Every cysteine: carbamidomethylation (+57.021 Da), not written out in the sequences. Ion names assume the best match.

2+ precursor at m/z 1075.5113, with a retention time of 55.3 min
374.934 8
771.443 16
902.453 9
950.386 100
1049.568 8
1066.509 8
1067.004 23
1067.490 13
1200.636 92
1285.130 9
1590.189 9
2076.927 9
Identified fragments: 771.443 = y7, 1200.636 = y12, 950.386 = b8, 1066.509 = precursor-18^2+, 1067.004 = precursor-17^2+
Interpretation: SMEERTTDGVSGEKGPLNSR - 60%; else something unlisted - 40%
Measured neutral mass: 2149.008 Da

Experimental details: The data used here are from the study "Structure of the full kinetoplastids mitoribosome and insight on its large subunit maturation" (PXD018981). The study covers Leishmania tarentolae and Trypanosoma cruzi cruzi. The protease used was trypsin. Fragmentation was carried out by HCD, with Q Exactive as the instrument.